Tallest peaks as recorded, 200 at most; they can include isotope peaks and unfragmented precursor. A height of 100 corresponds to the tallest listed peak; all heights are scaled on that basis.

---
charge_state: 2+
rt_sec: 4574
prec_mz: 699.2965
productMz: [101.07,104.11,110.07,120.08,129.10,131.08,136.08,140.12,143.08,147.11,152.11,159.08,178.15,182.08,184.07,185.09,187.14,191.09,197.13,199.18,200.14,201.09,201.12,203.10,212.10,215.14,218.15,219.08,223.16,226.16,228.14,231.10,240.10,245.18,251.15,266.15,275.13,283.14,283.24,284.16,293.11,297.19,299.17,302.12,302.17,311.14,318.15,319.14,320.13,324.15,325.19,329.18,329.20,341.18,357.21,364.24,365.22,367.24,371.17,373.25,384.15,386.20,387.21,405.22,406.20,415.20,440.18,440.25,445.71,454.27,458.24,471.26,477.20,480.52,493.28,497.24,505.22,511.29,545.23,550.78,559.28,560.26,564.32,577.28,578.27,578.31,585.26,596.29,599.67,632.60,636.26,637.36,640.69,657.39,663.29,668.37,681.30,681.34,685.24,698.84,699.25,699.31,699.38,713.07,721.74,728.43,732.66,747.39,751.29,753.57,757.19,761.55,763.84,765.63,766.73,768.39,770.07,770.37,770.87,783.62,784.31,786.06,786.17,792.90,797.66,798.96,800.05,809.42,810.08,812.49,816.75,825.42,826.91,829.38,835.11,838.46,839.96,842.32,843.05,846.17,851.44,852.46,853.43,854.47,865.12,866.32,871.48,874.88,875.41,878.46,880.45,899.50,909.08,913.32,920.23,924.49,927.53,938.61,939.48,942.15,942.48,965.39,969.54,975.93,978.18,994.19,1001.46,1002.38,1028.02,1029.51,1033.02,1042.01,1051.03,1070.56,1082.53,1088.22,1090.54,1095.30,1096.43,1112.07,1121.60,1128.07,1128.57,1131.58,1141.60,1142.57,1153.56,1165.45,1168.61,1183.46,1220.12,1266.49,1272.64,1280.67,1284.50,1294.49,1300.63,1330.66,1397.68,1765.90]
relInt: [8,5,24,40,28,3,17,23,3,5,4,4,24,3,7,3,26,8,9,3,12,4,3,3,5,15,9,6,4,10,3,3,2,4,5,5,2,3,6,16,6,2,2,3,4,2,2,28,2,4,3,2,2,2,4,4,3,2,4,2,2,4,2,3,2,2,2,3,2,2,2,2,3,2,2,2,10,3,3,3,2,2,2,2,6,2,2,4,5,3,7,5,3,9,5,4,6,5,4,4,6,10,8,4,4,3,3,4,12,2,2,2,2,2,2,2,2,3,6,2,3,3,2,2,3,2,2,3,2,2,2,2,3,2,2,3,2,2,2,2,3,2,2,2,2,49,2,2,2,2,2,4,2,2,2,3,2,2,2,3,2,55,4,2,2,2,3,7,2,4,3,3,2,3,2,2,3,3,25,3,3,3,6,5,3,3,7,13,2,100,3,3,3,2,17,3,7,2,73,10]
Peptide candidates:
* LTSMVDDMWHY [99%]
Chemical formula: C62H88N14O19S2 | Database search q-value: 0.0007 | From protein: Ubiquinone biosynthesis protein COQ9, mitochondrial (COQ9, O75208) | Position in protein: 220-230
Peak annotations: 110.07: imm. H, 136.08: imm. Y, 182.08: y(1), 187.14: a(2), 191.09: internal SM-CO, 197.13: b(2)-H2O, 215.14: b(2), 219.08: internal SM, 284.16: b(3)-H2O, 302.12: internal TSM-H2O, 302.17: b(3), 318.15: internal SMV, 319.14: y(2), 320.13: internal TSM, 324.15: internal WH, 415.20: b(4)-H2O, 505.22: y(3), 636.26: y(4), 751.29: y(5), 866.32: y(6), 965.39: y(7), 1096.43: y(8), 1165.45: y(9)-H2O, 1183.46: y(9), 1266.49: y(10)-H2O, 1284.50: y(10)

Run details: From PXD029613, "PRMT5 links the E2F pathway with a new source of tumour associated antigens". Organism: Homo sapiens. The sample: strain: HCT116; material: colon cancer cells. The experiment did not involve protease digestion of the sample. Instrument | Orbitrap Fusion Lumos.